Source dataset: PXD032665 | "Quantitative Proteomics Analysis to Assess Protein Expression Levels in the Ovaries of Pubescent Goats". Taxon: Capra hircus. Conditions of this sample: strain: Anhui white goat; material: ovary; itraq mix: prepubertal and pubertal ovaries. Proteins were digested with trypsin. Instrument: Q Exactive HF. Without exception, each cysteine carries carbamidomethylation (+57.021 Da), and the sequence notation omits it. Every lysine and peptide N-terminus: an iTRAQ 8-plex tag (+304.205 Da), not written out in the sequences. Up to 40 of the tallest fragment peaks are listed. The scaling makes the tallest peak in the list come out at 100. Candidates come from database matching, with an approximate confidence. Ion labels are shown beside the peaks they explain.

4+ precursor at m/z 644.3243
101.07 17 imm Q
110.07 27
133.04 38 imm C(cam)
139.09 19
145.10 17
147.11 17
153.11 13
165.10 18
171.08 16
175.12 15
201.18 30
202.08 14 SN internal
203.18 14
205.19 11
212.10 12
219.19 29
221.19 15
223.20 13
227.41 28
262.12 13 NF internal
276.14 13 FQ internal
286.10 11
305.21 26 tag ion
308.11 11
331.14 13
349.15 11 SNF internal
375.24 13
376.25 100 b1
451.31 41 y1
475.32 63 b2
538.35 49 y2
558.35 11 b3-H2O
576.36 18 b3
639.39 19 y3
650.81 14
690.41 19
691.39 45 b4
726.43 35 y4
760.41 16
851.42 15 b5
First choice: AVTDCTSNFCLFQSTSK (99%)
PTMs: only the fixed ones
Molecular formula: C96[13C]14H176N28[15N]2O36S2
Monoisotopic mass: 2573.2715 Da
Precursor error: -1.3 ppm
Intensity explained: 57%
Neutral mass: 2573.268 Da
Stretches of unproven order: T6-Q13